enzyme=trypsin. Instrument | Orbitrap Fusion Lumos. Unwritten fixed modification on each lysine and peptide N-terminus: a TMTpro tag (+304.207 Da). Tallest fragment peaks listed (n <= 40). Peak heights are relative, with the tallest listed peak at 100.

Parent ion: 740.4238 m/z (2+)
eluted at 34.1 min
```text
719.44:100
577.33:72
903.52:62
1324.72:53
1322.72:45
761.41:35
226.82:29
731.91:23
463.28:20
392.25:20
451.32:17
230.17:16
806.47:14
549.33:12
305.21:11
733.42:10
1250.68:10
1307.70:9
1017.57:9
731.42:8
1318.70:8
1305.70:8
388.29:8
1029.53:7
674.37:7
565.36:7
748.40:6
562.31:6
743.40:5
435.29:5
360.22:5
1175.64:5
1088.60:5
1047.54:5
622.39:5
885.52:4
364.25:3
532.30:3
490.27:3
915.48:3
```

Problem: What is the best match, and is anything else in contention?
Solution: SANPSPGNK (prob. 99%)

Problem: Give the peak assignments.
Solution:
719.44,y4
577.33,b3
903.52,y6
761.41,b5
731.91,p-NH3^2+
463.28,b2
392.25,b1
451.32,y1
806.47,y5
549.33,a3
305.21,whole tag
733.42,a5
1017.57,y7
731.42,p-H2O^2+
1029.53,b8
565.36,y2
743.40,b5-H2O
435.29,a2
360.22,y4^2+
1088.60,y8
622.39,y3
885.52,y6-H2O
364.25,a1
915.48,b7

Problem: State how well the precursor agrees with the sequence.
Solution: Theoretical m/z = 740.4242, thus error = -0.5 ppm.

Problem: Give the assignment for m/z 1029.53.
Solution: The ion observed at m/z 1029.53 is b8. It represents the first 8 residues (SANPSPGN), charge 1+.